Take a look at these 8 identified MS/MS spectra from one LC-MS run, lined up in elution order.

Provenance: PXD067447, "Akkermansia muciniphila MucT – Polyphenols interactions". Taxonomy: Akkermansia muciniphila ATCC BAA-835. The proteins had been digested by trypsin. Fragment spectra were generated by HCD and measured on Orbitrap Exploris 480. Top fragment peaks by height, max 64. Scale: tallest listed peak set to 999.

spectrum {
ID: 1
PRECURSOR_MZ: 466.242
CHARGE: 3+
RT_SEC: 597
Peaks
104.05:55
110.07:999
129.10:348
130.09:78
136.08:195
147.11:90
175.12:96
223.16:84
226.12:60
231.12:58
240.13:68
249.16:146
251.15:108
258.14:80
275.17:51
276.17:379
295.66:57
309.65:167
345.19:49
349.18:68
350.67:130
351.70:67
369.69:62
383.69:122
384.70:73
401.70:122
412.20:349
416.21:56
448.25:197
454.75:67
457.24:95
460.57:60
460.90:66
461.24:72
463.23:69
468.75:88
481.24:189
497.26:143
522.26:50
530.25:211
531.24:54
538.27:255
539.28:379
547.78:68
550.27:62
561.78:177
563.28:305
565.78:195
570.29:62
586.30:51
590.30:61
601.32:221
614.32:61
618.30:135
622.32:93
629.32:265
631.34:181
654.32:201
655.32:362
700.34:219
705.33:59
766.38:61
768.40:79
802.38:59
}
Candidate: RGAMNVHGIGEQK
Confidence: very high, 99%
Bonds covered: 9 of 12
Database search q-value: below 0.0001
From protein: ATP-dependent DNA helicase RecQ (Amuc_1710, B2UMH2)
Protein positions: 686-698
Ions assigned: 104.05 = imm. M; 110.07 = imm. H; 129.10 = y1-H2O; 130.09 = y1-NH3; 147.11 = y1; 231.12 = y4++; 258.14 = y2-NH3; 275.17 = y2; 383.69 = b7++; 384.70 = y7++; 412.20 = b8++; 416.21 = b4; 460.57 = parent-NH3+++; 460.90 = parent-NH3+++ iso1; 461.24 = y4; 468.75 = b9++; 497.26 = b10++; 530.25 = b5; 547.78 = y10-H2O++; 561.78 = b11++; 601.32 = a6; 614.32 = y6-NH3; 629.32 = b6; 631.34 = y6; 766.38 = b7; 768.40 = y7

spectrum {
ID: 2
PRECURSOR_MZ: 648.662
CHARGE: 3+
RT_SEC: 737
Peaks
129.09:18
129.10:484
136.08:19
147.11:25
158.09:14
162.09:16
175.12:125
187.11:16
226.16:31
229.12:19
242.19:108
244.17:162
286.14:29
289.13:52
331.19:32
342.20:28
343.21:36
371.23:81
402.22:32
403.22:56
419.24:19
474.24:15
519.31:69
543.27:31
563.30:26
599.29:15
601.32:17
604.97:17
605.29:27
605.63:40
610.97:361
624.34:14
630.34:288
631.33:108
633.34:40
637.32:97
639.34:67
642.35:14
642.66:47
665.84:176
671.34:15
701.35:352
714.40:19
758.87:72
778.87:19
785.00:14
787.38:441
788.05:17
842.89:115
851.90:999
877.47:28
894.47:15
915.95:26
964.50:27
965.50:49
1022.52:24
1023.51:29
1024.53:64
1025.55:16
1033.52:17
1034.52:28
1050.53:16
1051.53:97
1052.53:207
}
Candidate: LKEGDAGPNTGGMGAVASRR
Confidence: high, 90%
Bonds covered: 8 of 19
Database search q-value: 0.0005
From protein: Phosphoribosylamine--glycine ligase (purD, B2UN65)
Protein positions: 213-232
Ions assigned: 158.09 = y1-NH3; 175.12 = y1; 242.19 = b2; 371.23 = b3; 543.27 = b5; 610.97 = y19+++; 637.32 = y13++; 642.66 = parent-H2O+++; 665.84 = y14++; 671.34 = b7; 701.35 = y15++; 758.87 = y16++; 778.87 = y17-NH3++; 787.38 = y17++; 842.89 = y18-H2O++; 851.90 = y18++; 915.95 = y19++

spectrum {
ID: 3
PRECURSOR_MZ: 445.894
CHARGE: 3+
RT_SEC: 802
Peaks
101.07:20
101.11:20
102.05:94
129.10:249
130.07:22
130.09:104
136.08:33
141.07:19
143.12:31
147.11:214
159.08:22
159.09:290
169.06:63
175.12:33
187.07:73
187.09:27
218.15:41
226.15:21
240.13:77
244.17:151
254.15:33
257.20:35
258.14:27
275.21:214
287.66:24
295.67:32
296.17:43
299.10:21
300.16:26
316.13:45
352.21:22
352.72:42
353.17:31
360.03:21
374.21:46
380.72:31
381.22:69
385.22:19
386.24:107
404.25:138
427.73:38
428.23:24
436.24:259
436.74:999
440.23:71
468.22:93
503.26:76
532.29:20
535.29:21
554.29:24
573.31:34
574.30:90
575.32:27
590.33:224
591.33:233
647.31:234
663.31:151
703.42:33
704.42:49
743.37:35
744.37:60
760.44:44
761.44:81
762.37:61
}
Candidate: RVEYDVAEAQR
Confidence: high, 90%
Bonds covered: 6 of 10
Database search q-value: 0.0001
From protein: Metallophosphoesterase (Amuc_1856, B2UN59)
Protein positions: 223-233
Ions assigned: 101.07 = imm. Q; 102.05 = imm. E; 136.08 = imm. Y; 175.12 = y1; 374.21 = y3; 385.22 = b3; 503.26 = y4; 574.30 = y5; 663.31 = b5; 744.37 = b6-H2O; 762.37 = b6
Likely also present: EGLWEKK [z=2] - 147.11 = y1; 187.07 = b2; 275.21 = y2; 404.25 = y3; 590.33 = y4; 703.42 = y5; 743.37 = b6; 760.44 = y6

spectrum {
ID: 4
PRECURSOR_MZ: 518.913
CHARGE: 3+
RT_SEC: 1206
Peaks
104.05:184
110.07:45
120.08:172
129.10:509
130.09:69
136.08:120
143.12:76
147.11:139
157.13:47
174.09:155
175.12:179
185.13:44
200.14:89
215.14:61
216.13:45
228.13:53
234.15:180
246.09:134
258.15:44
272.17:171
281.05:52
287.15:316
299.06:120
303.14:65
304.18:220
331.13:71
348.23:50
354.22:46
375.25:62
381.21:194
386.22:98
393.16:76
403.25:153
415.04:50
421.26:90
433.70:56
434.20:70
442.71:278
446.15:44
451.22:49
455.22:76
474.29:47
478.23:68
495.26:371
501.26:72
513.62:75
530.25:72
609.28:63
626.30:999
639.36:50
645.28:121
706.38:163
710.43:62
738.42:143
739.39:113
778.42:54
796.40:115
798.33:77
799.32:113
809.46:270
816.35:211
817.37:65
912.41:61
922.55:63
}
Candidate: AKTNDDNGLMNFSK
Confidence: very high, 99%
Bonds covered: 10 of 13
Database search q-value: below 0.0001
From protein: Cytochrome-c peroxidase (Amuc_1091, B2UR32)
Protein positions: 366-379
Ions assigned: 104.05 = imm. M; 120.08 = imm. F; 129.10 = y1-H2O; 130.09 = y1-NH3; 147.11 = y1; 200.14 = b2; 216.13 = y2-H2O; 234.15 = y2; 246.09 = MN internal; 381.21 = y3; 393.16 = MNF internal; 446.15 = TNDD internal; 478.23 = y4-NH3; 495.26 = y4; 530.25 = b5; 609.28 = y5-NH3; 626.30 = y5; 645.28 = b6; 739.39 = y6; 796.40 = y7; 798.33 = b8-H2O; 799.32 = b8-NH3; 816.35 = b8; 912.41 = b9-NH3

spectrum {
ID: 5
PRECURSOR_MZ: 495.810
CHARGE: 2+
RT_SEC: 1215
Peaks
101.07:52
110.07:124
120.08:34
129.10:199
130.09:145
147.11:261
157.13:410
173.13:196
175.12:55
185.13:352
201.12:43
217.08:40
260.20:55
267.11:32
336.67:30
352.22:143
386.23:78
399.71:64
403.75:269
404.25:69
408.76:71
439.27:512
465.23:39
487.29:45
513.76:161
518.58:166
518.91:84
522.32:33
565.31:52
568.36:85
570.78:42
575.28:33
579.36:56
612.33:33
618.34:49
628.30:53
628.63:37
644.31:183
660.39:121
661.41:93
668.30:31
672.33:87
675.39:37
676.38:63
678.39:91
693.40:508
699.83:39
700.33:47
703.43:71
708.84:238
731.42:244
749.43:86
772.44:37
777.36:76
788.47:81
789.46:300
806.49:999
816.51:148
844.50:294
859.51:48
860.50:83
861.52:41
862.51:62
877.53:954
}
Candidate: IAINRYLK
Confidence: very high, 99%
Bonds covered: 7 of 7
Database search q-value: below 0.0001
From protein: Large ribosomal subunit protein uL16 (rplP, B2UMT2)
Protein positions: 53-60
Ions assigned: 129.10 = y1-H2O; 130.09 = y1-NH3; 147.11 = y1; 157.13 = a2; 185.13 = b2; 260.20 = y2; 403.75 = y6++; 439.27 = y7++; 487.29 = parent-NH3++; 568.36 = b5; 579.36 = y4; 676.38 = y5-NH3; 693.40 = y5; 703.43 = a6; 731.42 = b6; 789.46 = y6-NH3; 806.49 = y6; 816.51 = a7; 844.50 = b7; 860.50 = y7-NH3; 877.53 = y7

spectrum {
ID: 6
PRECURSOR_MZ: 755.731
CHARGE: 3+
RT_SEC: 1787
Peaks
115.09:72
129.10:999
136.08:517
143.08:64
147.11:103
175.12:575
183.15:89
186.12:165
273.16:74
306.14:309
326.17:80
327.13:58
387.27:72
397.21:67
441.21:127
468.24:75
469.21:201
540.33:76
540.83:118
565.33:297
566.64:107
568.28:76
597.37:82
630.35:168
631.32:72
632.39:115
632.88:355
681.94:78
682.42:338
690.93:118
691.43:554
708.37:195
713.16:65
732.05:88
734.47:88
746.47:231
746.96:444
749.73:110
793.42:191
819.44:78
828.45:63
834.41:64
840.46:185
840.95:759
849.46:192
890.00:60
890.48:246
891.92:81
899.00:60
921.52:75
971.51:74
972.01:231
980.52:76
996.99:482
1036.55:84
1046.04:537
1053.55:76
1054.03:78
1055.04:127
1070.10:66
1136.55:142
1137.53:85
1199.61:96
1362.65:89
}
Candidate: AAYYVPGREEPFAVVIRGDR
Confidence: high, 90%
Bonds covered: 7 of 19
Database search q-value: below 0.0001
From protein: Hydroxymethylbilane synthase (Amuc_0090, B2ULP1)
Protein positions: 275-294
Ions assigned: 115.09 = a2; 136.08 = imm. Y; 143.08 = b2; 175.12 = y1; 306.14 = b3; 327.13 = YY internal; 441.21 = a4; 469.21 = b4; 565.33 = y10++; 568.28 = b5; 708.37 = y18+++; 732.05 = y19+++; 749.73 = parent-H2O+++; 840.46 = y15-H2O++; 840.95 = y15-NH3++; 849.46 = y15++; 890.00 = y16-H2O++; 890.48 = y16-NH3++; 899.00 = y16++; 971.51 = y17-H2O++; 972.01 = y17-NH3++; 980.52 = y17++; 1046.04 = b19++; 1053.55 = y18-NH3++; 1136.55 = b10; 1362.65 = b12-H2O

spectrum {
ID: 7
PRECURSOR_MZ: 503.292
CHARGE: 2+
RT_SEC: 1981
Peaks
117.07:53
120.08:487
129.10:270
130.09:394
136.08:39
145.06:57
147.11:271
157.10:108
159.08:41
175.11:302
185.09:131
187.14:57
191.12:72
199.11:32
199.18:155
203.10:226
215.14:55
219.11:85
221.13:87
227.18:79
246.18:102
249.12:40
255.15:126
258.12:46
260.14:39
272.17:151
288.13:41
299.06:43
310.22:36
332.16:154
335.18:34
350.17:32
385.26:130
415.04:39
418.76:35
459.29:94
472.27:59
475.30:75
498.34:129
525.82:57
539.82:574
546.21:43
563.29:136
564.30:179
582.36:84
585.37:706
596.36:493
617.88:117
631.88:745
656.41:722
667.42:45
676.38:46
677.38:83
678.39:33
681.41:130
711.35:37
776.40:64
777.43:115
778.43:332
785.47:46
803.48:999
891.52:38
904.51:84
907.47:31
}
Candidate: TTFASLLPR
Confidence: very high, 99%
Bonds covered: 6 of 8
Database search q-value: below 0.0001
From protein: ABC transporter related (Amuc_0156, B2ULV6)
Protein positions: 397-405
Ions assigned: 120.08 = imm. F; 159.08 = AS internal; 175.11 = a2; 185.09 = b2-H2O; 191.12 = FA-CO internal; 199.18 = LL-CO internal; 203.10 = b2; 219.11 = FA internal; 221.13 = TF-CO internal; 227.18 = LL internal; 249.12 = TF internal; 255.15 = y2-NH3; 272.17 = y2; 332.16 = b3-H2O; 350.17 = b3; 385.26 = y3; 498.34 = y4; 585.37 = y5; 656.41 = y6; 785.47 = y7-H2O; 803.48 = y7

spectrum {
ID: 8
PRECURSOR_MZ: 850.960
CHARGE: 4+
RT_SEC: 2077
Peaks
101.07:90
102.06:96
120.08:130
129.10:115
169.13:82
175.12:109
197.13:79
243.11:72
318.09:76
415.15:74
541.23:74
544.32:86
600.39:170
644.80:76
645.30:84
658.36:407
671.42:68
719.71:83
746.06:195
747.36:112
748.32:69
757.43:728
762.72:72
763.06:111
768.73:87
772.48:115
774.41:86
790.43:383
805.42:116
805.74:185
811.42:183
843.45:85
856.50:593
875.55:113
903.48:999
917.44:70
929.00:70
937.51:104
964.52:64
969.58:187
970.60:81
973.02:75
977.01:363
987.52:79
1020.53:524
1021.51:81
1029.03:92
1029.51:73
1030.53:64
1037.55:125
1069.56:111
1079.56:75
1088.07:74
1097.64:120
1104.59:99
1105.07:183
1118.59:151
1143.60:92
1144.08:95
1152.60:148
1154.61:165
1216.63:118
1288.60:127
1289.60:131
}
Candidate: QLEVVKQAEQGKHDAIVAETEQLVVNNAALR
Confidence: high, 90%
Bonds covered: 11 of 30
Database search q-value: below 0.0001
From protein: Uncharacterized protein (Amuc_1229, B2URG9)
Protein positions: 134-164
Ions assigned: 101.07 = a1; 102.06 = imm. E; 175.12 = y1; 544.32 = y5; 658.36 = y6; 757.43 = y7; 768.73 = b21+++; 805.42 = y15-NH3++; 811.42 = b22+++; 856.50 = y8; 929.00 = b17-NH3++; 937.51 = b17++; 964.52 = b18-NH3++; 969.58 = y9; 973.02 = b18++; 1029.03 = b19-NH3++; 1037.55 = b19++; 1079.56 = b20-NH3++; 1088.07 = b20++; 1097.64 = y10; 1143.60 = b21-H2O++; 1144.08 = b21-NH3++; 1152.60 = b21++; 1216.63 = b22++